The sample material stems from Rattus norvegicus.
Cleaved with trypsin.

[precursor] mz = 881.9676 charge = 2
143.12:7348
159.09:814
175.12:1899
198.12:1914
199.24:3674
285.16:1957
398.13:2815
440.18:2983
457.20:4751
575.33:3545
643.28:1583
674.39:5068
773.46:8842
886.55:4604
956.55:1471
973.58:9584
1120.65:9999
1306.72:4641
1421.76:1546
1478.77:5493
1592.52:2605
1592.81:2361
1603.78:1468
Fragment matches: 143.12 a1, 159.09 imm(W), 175.12 y1, 285.16 b2, 440.18 b4-NH3, 457.20 b4, 575.33 y5, 643.28 b5, 674.39 y6, 773.46 y7, 886.55 y8, 956.55 y9-NH3, 973.58 y9, 1120.65 y10, 1306.72 y11, 1421.76 y12, 1478.77 y13, 1592.81 y14
Peptide matches: {"[Carbamidomethyl]-LNGDWFSIVVASNKR": "high"}
Elemental formula: C79H123N23O23 | Calculated monoisotopic mass: 1761.9162 Da | Explained intensity: 86% | Bond coverage: 11 of 14 | Neutral mass: 1761.921 Da